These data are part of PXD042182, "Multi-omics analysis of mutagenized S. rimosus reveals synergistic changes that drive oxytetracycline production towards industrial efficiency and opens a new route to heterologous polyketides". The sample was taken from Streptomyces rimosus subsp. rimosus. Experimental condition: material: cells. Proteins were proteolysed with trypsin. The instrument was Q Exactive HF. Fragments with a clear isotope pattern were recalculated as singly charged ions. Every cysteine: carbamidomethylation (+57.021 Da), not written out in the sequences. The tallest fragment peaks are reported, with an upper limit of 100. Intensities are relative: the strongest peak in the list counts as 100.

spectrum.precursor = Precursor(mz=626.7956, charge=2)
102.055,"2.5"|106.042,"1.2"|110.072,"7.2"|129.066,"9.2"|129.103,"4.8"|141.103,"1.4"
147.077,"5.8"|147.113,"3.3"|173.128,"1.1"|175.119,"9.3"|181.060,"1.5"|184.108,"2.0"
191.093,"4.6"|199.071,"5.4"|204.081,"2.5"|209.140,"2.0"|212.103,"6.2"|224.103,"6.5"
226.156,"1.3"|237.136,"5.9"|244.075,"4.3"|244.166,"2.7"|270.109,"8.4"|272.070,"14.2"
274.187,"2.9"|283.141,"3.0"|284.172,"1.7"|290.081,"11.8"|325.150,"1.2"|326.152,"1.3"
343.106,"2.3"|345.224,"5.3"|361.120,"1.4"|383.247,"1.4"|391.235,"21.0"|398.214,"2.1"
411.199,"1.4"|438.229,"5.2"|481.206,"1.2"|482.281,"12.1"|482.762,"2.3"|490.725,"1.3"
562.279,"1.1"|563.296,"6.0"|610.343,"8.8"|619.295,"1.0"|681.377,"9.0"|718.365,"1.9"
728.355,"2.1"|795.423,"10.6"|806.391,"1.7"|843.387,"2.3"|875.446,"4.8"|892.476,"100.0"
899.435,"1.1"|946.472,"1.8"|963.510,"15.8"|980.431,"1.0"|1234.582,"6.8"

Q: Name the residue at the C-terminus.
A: Residue: arginine (R).

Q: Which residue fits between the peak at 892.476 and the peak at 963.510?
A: Peak-to-peak difference 71.034; matches alanine (A), residue mass 71.037.

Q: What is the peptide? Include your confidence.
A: ECAPNAQHAVR
How sure: 99%

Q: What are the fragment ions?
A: y_1 +R (175.119) | y_2 +V (274.187) | y_3 +A (345.224) | y_4 +H (482.281) | y_5 +Q (610.343) | y_6 +A (681.377) | y_7 +N (795.423) | y_7++ (398.214) | y_8 +P (892.476) | y_9 +A (963.510) | y_10++ +C (562.279) | b_2 +EC (290.081) | b_3 +A (361.120) | y_8-NH3 (875.446) | y_8-NH3++ (438.229) | y_9-NH3 (946.472) | b_2-H2O (272.070) | b_3-H2O (343.106) | b_9-H2O++ (481.206) | a_1 (102.055) | int(PN-CO) (184.108) | int(PN) (212.103) | int(APN) (283.141) | int(PNAQ) (411.199) | int(PNAQHA) (619.295) | H immonium (110.072)

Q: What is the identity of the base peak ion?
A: The ion y_8 gives the peak at m/z 892.476; it corresponds to the last 8 residues (PNAQHAVR), charge 1+.

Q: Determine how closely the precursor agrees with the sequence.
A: The m/z should be 626.7962 in theory, so the error is -1.0 ppm.

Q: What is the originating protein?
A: NADH dehydrogenase-like protein (SRIMR7_21370, A0ABY3Z3K9), residues 335 to 345.